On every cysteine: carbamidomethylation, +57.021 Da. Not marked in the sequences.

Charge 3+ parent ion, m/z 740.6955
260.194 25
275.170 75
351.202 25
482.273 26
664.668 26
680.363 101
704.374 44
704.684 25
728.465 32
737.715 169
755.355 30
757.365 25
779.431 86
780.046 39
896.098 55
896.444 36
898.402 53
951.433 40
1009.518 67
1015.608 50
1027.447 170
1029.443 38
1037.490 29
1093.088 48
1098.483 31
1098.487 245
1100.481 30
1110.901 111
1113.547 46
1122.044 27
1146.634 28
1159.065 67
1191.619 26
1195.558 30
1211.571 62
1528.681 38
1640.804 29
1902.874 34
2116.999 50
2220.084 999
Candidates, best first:
  ETPGPVSIEVIAEDYDNMLK	90%
Mods: none; Calculated monoisotopic mass: 2219.0668 Da; Precursor error: -0.9 ppm; Matched intensity: 44%; Backbone bonds with an ion: 5 of 19; Neutral mass: 2219.065 Da
Labelled peaks: 260.194 (y2); 898.402 (y7); 1009.518 (b10); 1027.447 (y8); 1098.483 (y9); 1211.571 (y10); 2220.084 (p)

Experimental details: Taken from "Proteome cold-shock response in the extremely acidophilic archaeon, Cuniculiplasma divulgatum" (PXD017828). The sample under study is from Cuniculiplasma divulgatum. The study asks how the acidophilic archaeon Cuniculiplasma divulgatum responds to a short cold shock. Triplicate exponential cultures grown at 37 °C were split; one half was placed at 0 °C for 3 h while the other half stayed at 37 °C, and intracellular proteomes were compared by label-free quantification. Experimental condition: strain: S5 (JCM 30642T); material: cells; medium: modified DSMZ medium 88. The protease used was trypsin.